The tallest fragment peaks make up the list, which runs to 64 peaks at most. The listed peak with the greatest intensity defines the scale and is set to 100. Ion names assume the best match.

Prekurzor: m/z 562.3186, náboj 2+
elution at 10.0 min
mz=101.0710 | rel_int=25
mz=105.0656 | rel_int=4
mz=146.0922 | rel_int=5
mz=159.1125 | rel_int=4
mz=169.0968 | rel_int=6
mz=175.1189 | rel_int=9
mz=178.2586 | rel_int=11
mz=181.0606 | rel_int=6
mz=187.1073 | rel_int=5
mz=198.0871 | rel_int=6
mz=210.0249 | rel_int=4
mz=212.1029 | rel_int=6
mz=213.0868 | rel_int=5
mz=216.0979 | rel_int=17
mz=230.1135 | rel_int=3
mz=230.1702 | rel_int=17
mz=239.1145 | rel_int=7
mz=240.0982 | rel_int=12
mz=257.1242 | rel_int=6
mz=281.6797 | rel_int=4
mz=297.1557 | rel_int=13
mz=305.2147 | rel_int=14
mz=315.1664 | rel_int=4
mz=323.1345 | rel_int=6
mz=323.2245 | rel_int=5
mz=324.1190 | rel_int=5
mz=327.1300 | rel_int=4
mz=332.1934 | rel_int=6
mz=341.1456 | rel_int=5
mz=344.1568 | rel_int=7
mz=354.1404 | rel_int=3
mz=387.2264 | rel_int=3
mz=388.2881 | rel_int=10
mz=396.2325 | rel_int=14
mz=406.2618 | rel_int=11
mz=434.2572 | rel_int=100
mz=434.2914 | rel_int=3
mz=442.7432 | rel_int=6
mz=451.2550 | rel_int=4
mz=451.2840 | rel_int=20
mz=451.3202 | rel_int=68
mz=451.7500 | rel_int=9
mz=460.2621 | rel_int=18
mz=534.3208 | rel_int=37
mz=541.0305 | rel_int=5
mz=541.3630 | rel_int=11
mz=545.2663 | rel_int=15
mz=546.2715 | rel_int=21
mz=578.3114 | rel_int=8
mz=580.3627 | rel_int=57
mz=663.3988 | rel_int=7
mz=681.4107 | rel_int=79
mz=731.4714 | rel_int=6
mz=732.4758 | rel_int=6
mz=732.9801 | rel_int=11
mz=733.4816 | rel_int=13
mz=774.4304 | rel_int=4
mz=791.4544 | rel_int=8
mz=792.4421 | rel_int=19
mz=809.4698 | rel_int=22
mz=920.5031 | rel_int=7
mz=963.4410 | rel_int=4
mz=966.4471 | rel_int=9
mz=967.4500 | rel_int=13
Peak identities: Imm-Q (101.0710) | a2 (159.1125) | b2-H2O (169.0968) | b2 (187.1073) | b3-H2O (297.1557) | intact tag (305.2147) | b3 (315.1664) | internal SQQ (344.1568) | y4-H2O++ (396.2325) | y1-NH3 (434.2914) | y1 (451.3202) | y5-H2O++ (460.2621) | y2 (580.3627) | y3-H2O (663.3988) | y3 (681.4107) | y4-H2O (791.4544) | y4-NH3 (792.4421) | y4 (809.4698) | y5-NH3 (920.5031)
Top candidate: VSQQTEK[TMTpro] (very high, 99%)
Mods: a TMTpro tag on K7
Calculated mass: 1122.6205 Da
Precursor mass error: +1.9 ppm
Intensity explained: 44%
Backbone bonds with an ion: 5 of 6
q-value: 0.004
Species: Mus musculus
Order not shown by the fragments: V1-S2

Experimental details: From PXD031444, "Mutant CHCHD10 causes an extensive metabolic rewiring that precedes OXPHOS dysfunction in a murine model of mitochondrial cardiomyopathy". Sample from Mus musculus. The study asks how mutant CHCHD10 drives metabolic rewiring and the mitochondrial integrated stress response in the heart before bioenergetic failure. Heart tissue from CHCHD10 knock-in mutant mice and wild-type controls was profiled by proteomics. Conditions of this sample: material: heart. The digest was prepared with trypsin. Fragment spectra were generated by HCD and measured on Orbitrap Fusion Lumos.